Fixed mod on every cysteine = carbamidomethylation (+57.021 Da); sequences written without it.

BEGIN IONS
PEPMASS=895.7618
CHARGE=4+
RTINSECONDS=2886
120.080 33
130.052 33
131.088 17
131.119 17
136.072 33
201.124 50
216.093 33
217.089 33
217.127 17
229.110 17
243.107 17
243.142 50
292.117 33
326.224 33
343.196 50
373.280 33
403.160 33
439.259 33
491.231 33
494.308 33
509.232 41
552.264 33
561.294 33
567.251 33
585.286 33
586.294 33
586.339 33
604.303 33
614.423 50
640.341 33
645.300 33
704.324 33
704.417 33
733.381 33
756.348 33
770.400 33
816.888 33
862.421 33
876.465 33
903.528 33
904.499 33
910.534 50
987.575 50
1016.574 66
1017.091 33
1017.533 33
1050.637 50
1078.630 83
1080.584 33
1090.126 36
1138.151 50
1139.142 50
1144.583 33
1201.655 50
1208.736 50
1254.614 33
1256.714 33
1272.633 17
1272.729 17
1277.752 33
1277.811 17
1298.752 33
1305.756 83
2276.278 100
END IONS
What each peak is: 120.080 [imm. F]; 910.534 [b8]; 987.575 [y17^2]; 1050.637 [a10]; 1078.630 [b10]; 1138.151 [y20^2]; 1272.729 [y11]; 1305.756 [b12]
Candidates:
1) IELLRDLGPALNPFGSFLLLQGLETLSLRVER (0.60)
2) something else (0.40)

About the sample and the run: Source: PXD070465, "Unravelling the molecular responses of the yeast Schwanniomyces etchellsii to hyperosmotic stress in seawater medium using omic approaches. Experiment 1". Sample details: organism: Schwanniomyces etchellsii; strain: CECT 11406; material: yeast cells. enzyme=trypsin. These spectra were measured on TripleTOF 6600+.